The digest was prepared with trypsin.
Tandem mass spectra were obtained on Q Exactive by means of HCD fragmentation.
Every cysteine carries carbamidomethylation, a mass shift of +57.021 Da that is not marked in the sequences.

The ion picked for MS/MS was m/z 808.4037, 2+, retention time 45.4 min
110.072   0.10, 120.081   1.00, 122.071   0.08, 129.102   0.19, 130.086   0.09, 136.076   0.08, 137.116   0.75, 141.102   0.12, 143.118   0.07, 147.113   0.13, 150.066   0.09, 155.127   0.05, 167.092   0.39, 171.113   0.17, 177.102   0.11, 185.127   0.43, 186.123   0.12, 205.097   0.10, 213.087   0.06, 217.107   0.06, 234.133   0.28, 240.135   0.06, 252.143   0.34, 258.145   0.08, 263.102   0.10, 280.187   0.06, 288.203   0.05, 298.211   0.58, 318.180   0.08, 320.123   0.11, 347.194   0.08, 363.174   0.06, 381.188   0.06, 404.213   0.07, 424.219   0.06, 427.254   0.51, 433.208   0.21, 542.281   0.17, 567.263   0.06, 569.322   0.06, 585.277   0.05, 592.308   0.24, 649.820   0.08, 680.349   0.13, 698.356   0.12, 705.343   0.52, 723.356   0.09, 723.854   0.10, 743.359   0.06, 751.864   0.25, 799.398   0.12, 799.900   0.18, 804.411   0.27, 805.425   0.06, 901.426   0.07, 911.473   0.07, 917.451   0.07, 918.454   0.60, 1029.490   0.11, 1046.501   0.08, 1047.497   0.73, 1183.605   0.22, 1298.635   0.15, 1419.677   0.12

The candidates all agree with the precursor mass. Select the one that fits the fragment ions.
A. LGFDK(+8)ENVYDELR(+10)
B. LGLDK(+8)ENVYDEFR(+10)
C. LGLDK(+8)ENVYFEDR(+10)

The peptide is LGFDK(+8)ENVYDELR(+10) (A).

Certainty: 0.99
Fragment ions: 120.081: imm. F, 1047.497: y_8, 918.454: y_7, 298.211: y_2, 705.343: y_5, 427.254: y_3, 185.127: y_1, 252.143: int DK(+8), 804.411: y_6, 751.864: y_12²⁺, 592.308: y_9²⁺, 1183.605: y_9, 433.208: b_4, 799.900: precursor-NH3²⁺, 171.113: b_2, 542.281: y_4, 1298.635: y_10, 680.349: b_6-H2O, 698.356: b_6, 799.398: precursor-H2O²⁺, 320.123: int GFD, 1029.490: y_8-H2O, 177.102: int GF-CO, 263.102: int FD, 205.097: int GF, 723.854: y_11²⁺ 13C, 723.356: y_11²⁺, 318.180: b_3, 649.820: y_10²⁺, 136.076: imm. Y, 901.426: y_7-NH3, 911.473: b_8, 143.118: a_2, 569.322: b_5, 381.188: int DK(+8)E, 743.359: y_12-NH3²⁺, 363.174: int DK(+8)E-H2O